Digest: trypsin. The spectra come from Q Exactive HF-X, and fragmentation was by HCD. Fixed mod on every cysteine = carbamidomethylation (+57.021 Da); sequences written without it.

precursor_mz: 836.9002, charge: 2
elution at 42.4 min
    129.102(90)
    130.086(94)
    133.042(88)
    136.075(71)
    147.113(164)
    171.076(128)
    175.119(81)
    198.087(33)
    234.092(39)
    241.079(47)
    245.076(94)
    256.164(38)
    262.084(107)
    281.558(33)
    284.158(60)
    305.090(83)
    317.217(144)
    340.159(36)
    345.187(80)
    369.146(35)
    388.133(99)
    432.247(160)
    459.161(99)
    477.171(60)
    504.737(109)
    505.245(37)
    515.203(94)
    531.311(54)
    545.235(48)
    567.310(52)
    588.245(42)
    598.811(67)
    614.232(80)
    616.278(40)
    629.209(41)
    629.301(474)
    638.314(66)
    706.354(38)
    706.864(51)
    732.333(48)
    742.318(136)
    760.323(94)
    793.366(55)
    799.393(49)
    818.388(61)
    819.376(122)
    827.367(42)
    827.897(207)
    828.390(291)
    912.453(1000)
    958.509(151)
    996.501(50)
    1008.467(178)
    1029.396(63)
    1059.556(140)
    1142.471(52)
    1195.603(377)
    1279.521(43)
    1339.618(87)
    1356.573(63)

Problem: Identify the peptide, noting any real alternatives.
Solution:
#1 CTSQHTGQELVDGIK (0.99)

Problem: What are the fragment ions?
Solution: 129.10 (y1-H2O); 130.09 (y1-NH3); 133.04 (a1); 147.11 (y1); 234.09 (a2); 262.08 (b2); 317.22 (y3); 432.25 (y4); 459.16 (b4-H2O); 477.17 (b4); 515.20 (b9²⁺); 531.31 (y5); 598.81 (y11²⁺); 614.23 (b5); 706.35 (y13²⁺); 827.90 (precursor-H2O²⁺); 828.39 (precursor-NH3²⁺); 958.51 (y9); 1029.40 (b9); 1059.56 (y10); 1142.47 (b10); 1356.57 (b12)